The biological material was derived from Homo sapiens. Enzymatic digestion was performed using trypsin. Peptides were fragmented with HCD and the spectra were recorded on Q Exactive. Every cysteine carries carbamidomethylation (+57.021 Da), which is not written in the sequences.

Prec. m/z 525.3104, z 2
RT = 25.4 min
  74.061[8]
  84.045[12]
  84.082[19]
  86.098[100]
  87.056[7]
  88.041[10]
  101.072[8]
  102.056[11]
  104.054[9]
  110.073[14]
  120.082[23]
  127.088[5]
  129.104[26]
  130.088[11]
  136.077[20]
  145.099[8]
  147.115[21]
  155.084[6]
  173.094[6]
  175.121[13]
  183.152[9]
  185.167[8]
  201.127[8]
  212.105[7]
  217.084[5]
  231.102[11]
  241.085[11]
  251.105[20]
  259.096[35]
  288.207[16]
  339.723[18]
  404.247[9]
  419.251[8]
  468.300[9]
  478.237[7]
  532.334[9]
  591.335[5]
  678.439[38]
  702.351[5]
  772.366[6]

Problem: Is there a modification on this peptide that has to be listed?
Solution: No modifications to list.

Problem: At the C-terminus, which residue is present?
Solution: That is lysine (K).

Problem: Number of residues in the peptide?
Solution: It has 9 residues.

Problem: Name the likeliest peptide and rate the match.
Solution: {"EEIPIAHIK": "confident, 98%"}

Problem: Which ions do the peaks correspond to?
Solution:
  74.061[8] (unknown)
  84.045[12] (imm E-H2O)
  84.082[19] (imm K-NH3)
  86.098[100] (imm L/I)
  87.056[7] (unknown)
  88.041[10] (unknown)
  101.072[8] (unknown)
  102.056[11] (a1)
  104.054[9] (unknown)
  110.073[14] (imm H)
  120.082[23] (unknown)
  127.088[5] (unknown)
  129.104[26] (y1-H2O)
  130.088[11] (y1-NH3)
  136.077[20] (unknown)
  145.099[8] (unknown)
  147.115[21] (y1)
  155.084[6] (unknown)
  173.094[6] (unknown)
  175.121[13] (unknown)
  183.152[9] (unknown)
  185.167[8] (unknown)
  201.127[8] (unknown)
  212.105[7] (unknown)
  217.084[5] (unknown)
  231.102[11] (a2)
  241.085[11] (b2-H2O)
  251.105[20] (unknown)
  259.096[35] (b2)
  288.207[16] (unknown)
  339.723[18] (y6++)
  404.247[9] (unknown)
  419.251[8] (unknown)
  468.300[9] (y4)
  478.237[7] (unknown)
  532.334[9] (PIAHI internal)
  591.335[5] (unknown)
  678.439[38] (y6)
  702.351[5] (unknown)
  772.366[6] (unknown)

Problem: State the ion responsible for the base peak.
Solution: m/z 86.098 is imm L/I: the immonium ion of leucine or isoleucine.